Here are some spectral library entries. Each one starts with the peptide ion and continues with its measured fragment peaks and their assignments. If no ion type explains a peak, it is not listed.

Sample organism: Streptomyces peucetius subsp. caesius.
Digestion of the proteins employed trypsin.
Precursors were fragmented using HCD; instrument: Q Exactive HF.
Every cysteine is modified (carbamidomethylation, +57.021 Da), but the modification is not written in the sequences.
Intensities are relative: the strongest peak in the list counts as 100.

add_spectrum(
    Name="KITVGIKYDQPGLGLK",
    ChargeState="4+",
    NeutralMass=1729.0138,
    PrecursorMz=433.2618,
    mzs=[129.102, 130.086, 136.075, 147.113, 159.114, 225.159, 228.135, 242.186, 258.145, 260.198, 268.166, 292.692, 315.240, 317.219, 325.187, 343.235, 371.231, 430.302, 442.304, 487.324, 509.801, 584.376, 612.408, 695.405],
    intensities=[100, 26, 27, 36, 7, 5, 10, 19, 9, 12, 22, 20, 6, 36, 12, 12, 7, 18, 6, 31, 12, 24, 17, 15],
    label=["y1-H2O", "y1-NH3", "imm(Y)", "y1", "y3^2", "b2-NH3", "internal GLG", "b2", "internal TVG", "y2", "internal PGL", "y6^2", "a3", "y3", "internal PGLG", "b3", "internal ITVG", "y4", "b4", "y5", "b9^2", "y6", "b6", "y7-NH3"]
)
Confidence in the match: 0.99

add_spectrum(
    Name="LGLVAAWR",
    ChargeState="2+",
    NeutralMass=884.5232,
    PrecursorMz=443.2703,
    mzs=[72.081, 86.097, 112.087, 143.118, 158.093, 159.092, 171.113, 175.119, 185.165, 213.160, 242.149, 270.182, 284.198, 344.172, 361.199, 415.210, 432.235, 486.251, 503.273, 602.341, 715.430, 772.451],
    intensities=[14, 100, 2, 5, 2, 3, 9, 13, 9, 3, 1, 2, 9, 4, 3, 1, 6, 1, 29, 18, 2, 6],
    label=["imm(V)", "imm(L/I)", "imm(R-NH3)", "a2", "y1-NH3", "imm(W)", "b2", "y1", "internal LV-CO", "internal LV", "internal VAA", "internal GLV", "b3", "y2-NH3", "y2", "y3-NH3", "y3", "y4-NH3", "y4", "y5", "y6", "y7"]
)
Confidence in the match: 0.99

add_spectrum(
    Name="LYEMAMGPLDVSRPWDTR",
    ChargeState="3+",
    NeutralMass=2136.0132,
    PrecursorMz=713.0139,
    mzs=[158.093, 175.119, 249.160, 276.167, 277.157, 332.128, 406.196, 424.155, 508.767, 577.266, 671.337, 674.330, 699.854, 700.358, 765.386, 800.901, 857.417, 866.419, 900.447, 930.943, 1012.469],
    intensities=[6, 18, 45, 100, 15, 4, 9, 4, 6, 3, 3, 5, 7, 9, 11, 12, 18, 13, 4, 13, 3],
    label=["y1-NH3", "y1", "a2", "y2", "b2", "internal EMA", "b3", "internal YEM", "y8^2", "y4", "y11^2", "y5", "y12^2", "y12^2 iso1", "y13^2", "y14^2", "y15-H2O^2", "y15^2", "y7-NH3", "y16^2", "y17^2"]
)
Confidence in the match: 0.99

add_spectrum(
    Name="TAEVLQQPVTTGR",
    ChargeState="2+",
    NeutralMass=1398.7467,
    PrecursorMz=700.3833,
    mzs=[101.071, 102.056, 145.097, 155.082, 158.093, 173.092, 175.119, 183.076, 183.113, 185.166, 201.087, 201.123, 213.160, 229.118, 232.140, 242.150, 257.124, 284.125, 300.157, 302.135, 333.188, 341.221, 373.207, 383.193, 401.205, 434.236, 486.294, 496.275, 514.289, 533.304, 613.333, 630.357, 740.404, 741.391, 758.417, 868.458, 886.475, 982.529, 999.559, 1098.621, 1227.667],
    intensities=[12, 9, 46, 9, 4, 62, 24, 7, 7, 4, 8, 9, 6, 14, 9, 10, 6, 4, 10, 78, 8, 7, 9, 5, 27, 17, 4, 9, 8, 5, 6, 100, 8, 16, 45, 7, 54, 5, 57, 17, 6],
    label=["imm(Q)", "imm(E)", "a2", "b2-H2O", "y1-NH3", "b2", "y1", "internal AE-H2O", "internal VT-H2O", "internal VL-CO", "internal AE", "internal VT", "internal VL", "internal EV", "y2", "internal LQ", "internal QQ", "b3-H2O", "internal AEV", "b3", "y3", "internal VLQ", "a4", "b4-H2O", "b4", "y4", "a5", "b5-H2O", "b5", "y5", "y6-NH3", "y6", "y7-H2O", "y7-NH3", "y7", "y8-H2O", "y8", "y9-NH3", "y9", "y10", "y11"]
)
Confidence in the match: 0.99

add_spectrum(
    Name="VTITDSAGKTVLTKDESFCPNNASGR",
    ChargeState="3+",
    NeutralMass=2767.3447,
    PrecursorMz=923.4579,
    mzs=[197.129, 201.123, 215.139, 217.082, 230.150, 232.140, 296.197, 298.176, 304.114, 312.154, 314.207, 316.187, 319.173, 330.164, 390.211, 397.243, 415.257, 431.212, 438.192, 504.249, 530.284, 618.296, 698.326, 715.348, 741.320, 765.920, 819.054, 830.438, 848.386, 855.443, 856.457, 856.745, 858.351, 873.462, 875.377, 917.447, 948.444, 956.503, 974.509, 1012.487, 1022.448, 1041.005, 1055.566, 1073.579, 1076.524, 1109.477, 1120.039, 1169.050, 1177.569, 1186.661, 1219.081, 1219.587, 1220.524, 1221.505, 1228.089, 1238.520, 1269.683, 1276.115, 1284.629, 1287.726, 1353.551, 1481.656, 1582.694, 1695.786, 1794.859, 1895.873],
    intensities=[4, 33, 19, 4, 9, 6, 31, 3, 5, 4, 4, 4, 13, 5, 8, 6, 8, 3, 5, 6, 4, 6, 6, 100, 8, 5, 8, 3, 6, 5, 4, 8, 4, 13, 44, 7, 4, 5, 9, 3, 28, 13, 5, 6, 4, 31, 11, 3, 10, 5, 4, 8, 5, 3, 23, 24, 4, 4, 12, 4, 37, 11, 17, 12, 4, 5],
    label=["internal TI-H2O", "b2", "internal TI", "internal TD", "internal KT", "y2", "b3-H2O", "internal TIT-H2O", "internal TDS", "internal ITD-H2O", "b3", "internal TIT", "y3", "internal ITD", "y4", "b4-H2O", "b4", "internal TITD", "y8^2", "y5", "b5", "y6", "y7-NH3", "y7", "y13^2", "b15^2", "y23^3", "b16^2", "y15^2", "b9-H2O", "b9-NH3", "y24^3", "y8-NH3", "b9", "y8", "precursor-H2O^3", "y17^2", "b10-H2O", "b10", "y18^2", "y9", "y19^2", "b11-H2O", "b11", "y20^2", "y10", "y21^2", "y22-NH3^2", "y22^2", "b12", "y23-H2O^2", "y23-NH3^2", "y11-H2O", "y11-NH3", "y23^2", "y11", "b13-H2O", "y24-NH3^2", "y24^2", "b13", "y12", "y13", "y14", "y15", "y16", "y17"]
)
Confidence in the match: 0.99

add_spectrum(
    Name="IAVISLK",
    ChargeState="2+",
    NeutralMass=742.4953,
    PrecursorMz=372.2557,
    mzs=[72.081, 84.081, 86.097, 129.102, 130.086, 143.119, 147.113, 157.133, 171.113, 185.129, 201.124, 242.187, 260.197, 347.229, 460.312, 559.378, 630.419],
    intensities=[12, 8, 100, 11, 9, 2, 19, 20, 4, 11, 4, 3, 10, 13, 7, 9, 11],
    label=["imm(V)", "imm(K-NH3)", "imm(L/I)", "y1-H2O", "y1-NH3", "internal AV-CO", "y1", "a2", "internal AV", "b2", "internal IS", "y2-H2O", "y2", "y3", "y4", "y5", "y6"]
)
Confidence in the match: 0.99